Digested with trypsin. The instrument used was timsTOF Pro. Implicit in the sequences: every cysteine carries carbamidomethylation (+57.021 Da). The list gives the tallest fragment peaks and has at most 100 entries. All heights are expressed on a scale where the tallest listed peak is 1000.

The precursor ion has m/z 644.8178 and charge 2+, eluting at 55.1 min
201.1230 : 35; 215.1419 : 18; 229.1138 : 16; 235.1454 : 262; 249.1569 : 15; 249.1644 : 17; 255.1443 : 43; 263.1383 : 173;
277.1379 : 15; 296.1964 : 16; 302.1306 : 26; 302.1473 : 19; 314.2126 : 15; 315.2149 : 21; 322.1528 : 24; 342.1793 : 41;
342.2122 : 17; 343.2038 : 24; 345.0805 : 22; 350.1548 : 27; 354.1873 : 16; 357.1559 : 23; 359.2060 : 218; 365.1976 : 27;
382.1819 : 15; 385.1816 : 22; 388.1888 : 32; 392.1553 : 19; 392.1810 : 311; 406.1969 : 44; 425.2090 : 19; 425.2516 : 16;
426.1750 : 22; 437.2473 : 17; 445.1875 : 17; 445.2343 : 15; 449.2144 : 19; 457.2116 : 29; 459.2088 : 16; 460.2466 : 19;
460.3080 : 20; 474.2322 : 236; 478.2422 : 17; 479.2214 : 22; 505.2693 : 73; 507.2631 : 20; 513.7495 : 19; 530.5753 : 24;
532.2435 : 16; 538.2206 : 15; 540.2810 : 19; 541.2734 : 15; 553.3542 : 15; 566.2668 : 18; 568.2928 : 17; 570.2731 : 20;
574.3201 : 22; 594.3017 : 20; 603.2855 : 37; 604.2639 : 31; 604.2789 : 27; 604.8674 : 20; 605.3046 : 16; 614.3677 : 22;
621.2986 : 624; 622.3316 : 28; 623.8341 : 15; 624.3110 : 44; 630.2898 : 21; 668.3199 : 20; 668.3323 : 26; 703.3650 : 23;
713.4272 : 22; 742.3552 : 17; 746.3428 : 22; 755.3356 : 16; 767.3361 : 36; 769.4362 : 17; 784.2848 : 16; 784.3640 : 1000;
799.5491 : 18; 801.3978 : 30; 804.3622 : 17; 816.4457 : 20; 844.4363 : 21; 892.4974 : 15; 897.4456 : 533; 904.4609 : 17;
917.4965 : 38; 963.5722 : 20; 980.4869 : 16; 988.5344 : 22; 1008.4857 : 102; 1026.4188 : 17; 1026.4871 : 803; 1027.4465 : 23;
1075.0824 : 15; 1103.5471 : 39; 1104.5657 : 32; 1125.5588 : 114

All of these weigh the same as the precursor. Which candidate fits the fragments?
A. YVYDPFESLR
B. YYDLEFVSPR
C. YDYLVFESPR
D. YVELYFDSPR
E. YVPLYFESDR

Best fit: D

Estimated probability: 99%
Assignments:
235.1454	a2
255.1443	y2-NH3
263.1383	b2
302.1473	y5-H2O^2
342.1793	y3-NH3
359.2060	y3
388.1888	internal-ELY-H2O
392.1810	b3
406.1969	internal-ELY
457.2116	y4-NH3
474.2322	y4
505.2693	b4
513.7495	y8^2
603.2855	y5-H2O
604.2789	y5-NH3
621.2986	y5
668.3323	b5
767.3361	y6-NH3
784.3640	y6
897.4456	y7
1008.4857	y8-H2O
1026.4871	y8
1125.5588	y9